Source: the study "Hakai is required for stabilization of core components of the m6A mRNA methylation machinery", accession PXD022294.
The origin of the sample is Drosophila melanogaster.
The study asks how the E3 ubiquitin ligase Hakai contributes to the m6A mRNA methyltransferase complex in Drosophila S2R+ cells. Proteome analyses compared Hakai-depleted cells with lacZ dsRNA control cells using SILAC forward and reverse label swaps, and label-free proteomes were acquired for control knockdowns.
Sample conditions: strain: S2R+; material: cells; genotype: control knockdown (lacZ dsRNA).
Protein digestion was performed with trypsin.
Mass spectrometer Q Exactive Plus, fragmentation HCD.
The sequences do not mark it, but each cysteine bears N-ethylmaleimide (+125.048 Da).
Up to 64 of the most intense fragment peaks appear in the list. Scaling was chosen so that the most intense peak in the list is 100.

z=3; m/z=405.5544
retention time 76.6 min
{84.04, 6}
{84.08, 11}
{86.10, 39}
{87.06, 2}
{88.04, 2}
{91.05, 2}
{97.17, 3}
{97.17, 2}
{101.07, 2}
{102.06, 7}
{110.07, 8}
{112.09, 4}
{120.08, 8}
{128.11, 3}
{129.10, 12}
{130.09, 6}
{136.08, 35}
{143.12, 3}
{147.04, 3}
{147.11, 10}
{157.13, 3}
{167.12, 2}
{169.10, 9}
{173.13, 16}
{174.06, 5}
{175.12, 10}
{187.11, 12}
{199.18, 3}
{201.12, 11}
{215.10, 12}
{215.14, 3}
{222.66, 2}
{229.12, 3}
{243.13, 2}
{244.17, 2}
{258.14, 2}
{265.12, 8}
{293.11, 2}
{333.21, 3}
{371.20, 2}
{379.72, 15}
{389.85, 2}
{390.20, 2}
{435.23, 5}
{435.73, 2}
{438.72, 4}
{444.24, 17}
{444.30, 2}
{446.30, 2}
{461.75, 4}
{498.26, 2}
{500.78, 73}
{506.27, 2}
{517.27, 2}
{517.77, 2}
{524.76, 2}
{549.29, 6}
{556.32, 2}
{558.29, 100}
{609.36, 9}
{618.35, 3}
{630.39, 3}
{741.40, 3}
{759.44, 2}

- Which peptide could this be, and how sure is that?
  VDLENAELRR
Confidence: near certain, 99%

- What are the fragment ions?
  84.04 [Imm-E-H2O], 86.10 [Imm-L/I], 87.06 [Imm-N], 88.04 [Imm-D], 102.06 [Imm-E], 112.09 [Imm-R-NH3], 175.12 [y1], 187.11 [a2], 201.12 [internal DL-CO], 215.10 [b2], 215.14 [internal LE-CO], 222.66 [y3^2], 229.12 [internal DL], 243.13 [internal LE], 371.20 [y6-NH3^2], 379.72 [y6^2], 435.23 [y7-H2O^2], 435.73 [y7-NH3^2], 444.24 [y7^2], 444.30 [y3], 500.78 [y8^2], 549.29 [y9-H2O^2], 556.32 [y4-NH3], 558.29 [y9^2], 741.40 [y6-NH3]

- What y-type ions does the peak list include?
  y1, y3, y6, y7, y8 and y9.